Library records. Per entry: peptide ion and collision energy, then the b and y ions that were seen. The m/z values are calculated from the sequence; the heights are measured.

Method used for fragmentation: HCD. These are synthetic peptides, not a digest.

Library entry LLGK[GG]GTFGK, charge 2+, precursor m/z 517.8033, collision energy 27
(147.11, 2) y1+
(204.13, 6) y2+
(227.18, 20) b2+
(284.20, 2) b3+
(351.20, 5) y3+
(376.21, 3) y6++
(404.72, 12) y7++
(452.25, 3) y4+
(461.26, 22) y8++
(509.27, 14) y5+
(526.33, 3) b4+
(684.40, 2) b6+
(751.41, 7) y6+
(808.43, 100) y7+
(831.47, 3) b7+
(888.49, 1) b8+
(921.52, 16) y8+

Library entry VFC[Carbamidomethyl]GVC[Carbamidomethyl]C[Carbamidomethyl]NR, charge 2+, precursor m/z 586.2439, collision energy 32
(175.12, 6) y1+
(247.14, 19) b2+
(289.16, 4) y2+
(305.12, 3) y4++
(354.65, 2) y5++
(407.17, 6) b3+
(449.19, 12) y3+
(463.18, 32) y7++
(464.20, 4) b4+
(536.71, 8) y8++
(609.22, 56) y4+
(708.29, 15) y5+
(765.31, 88) y6+
(925.34, 100) y7+
(1072.41, 9) y8+

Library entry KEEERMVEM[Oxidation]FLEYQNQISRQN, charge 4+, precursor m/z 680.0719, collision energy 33
(133.06, 61) y1+
(258.14, 3) b2+
(261.12, 6) y2+
(309.17, 2) y5++
(373.20, 2) y6++
(393.51, 3) b9+++
(417.22, 11) y3+
(451.72, 3) b7++
(504.25, 100) y4+
(516.24, 7) b8++
(523.24, 4) b12+++
(589.76, 40) b9++
(617.34, 69) y5+
(640.30, 3) y10++
(663.30, 63) b10++
(672.33, 4) b5+
(700.98, 4) b16+++
(719.84, 39) b11++
(745.40, 18) y6+
(770.38, 6) y12++
(784.36, 73) b12++
(859.44, 28) y7+
(865.89, 16) b13++
(902.44, 7) b7+
(929.92, 5) b14++

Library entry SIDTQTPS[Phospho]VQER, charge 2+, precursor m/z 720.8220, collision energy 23
(175.12, 8) y1+
(201.12, 17) b2+
(304.16, 6) y2+
(316.15, 19) b3+
(417.20, 17) b4+
(432.22, 17) y3+
(531.29, 12) y4+
(545.26, 15) b5+
(563.25, 13) y9++
(620.76, 14) y10++
(646.30, 47) b6+
(795.34, 100) y6+
(896.39, 53) y7+
(1024.45, 8) y8+
(1240.52, 24) y10+

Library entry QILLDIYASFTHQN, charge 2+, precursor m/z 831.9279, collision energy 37
(242.15, 100) b2+
(261.12, 32) y2+
(355.23, 44) b3+
(398.18, 97) y3+
(499.23, 44) y4+
(583.34, 12) b5+
(646.29, 9) y5+
(733.33, 26) y6+
(804.36, 24) y7+
(967.43, 29) y8+
(1080.51, 12) y9+
(1195.54, 18) y10+
(1308.62, 15) y11+

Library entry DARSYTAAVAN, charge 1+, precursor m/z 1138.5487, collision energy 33
(187.07, 6) b2+
(343.17, 22) b3+
(430.20, 7) b4+
(593.27, 11) b5+
(694.32, 8) b6+
(765.35, 8) b7+
(836.39, 10) b8+
(935.46, 22) b9+
(1006.50, 80) b10+
(1023.52, 100) y10+

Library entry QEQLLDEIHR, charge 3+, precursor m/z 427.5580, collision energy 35
(156.59, 9) y2++
(175.12, 75) y1+
(213.13, 7) y3++
(258.11, 16) b2+
(312.18, 59) y2+
(335.17, 20) y5++
(386.17, 14) b3+
(391.71, 16) y6++
(425.26, 52) y3+
(499.25, 3) b4+
(554.30, 51) y4+
(669.33, 100) y5+
(782.42, 30) y6+
(895.50, 4) y7+

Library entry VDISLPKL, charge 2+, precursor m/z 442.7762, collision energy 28
(132.10, 3) y1+
(215.10, 45) b2+
(260.20, 8) y2+
(328.19, 5) b3+
(335.73, 7) y6++
(357.25, 100) y3+
(415.22, 5) b4+
(470.33, 18) y4+
(528.30, 1) b5+
(557.37, 56) y5+
(670.45, 52) y6+
(785.48, 60) y7+